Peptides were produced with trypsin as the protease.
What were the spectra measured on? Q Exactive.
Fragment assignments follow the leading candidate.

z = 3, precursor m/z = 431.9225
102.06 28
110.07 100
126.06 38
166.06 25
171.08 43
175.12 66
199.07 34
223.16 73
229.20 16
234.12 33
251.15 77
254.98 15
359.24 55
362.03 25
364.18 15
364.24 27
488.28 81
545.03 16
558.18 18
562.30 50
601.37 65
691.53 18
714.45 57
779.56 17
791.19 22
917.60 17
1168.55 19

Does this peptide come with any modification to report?
The answer is no.

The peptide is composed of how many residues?
Length: 11 residues.

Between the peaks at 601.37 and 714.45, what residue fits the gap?
A difference of 113.08 is observed; it matches leucine or isoleucine (L/I), residue mass 113.08.

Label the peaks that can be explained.
102.06  a1
110.07  H immonium
175.12  y1
199.07  b2-H2O
223.16  internal-LH-CO
251.15  internal-LH
359.24  y3
488.28  y4
562.30  b5-H2O
601.37  y5
714.45  y6

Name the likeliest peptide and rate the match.
ESLLHILEAIR 99%

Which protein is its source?
Cell shape-determining protein MreBH (mreBH, P39763), residues 253 to 263.

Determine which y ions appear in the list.
y1, y3, y4, y5 and y6.

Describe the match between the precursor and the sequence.
Using the theoretical m/z of 431.9224, one obtains an error of +0.3 ppm.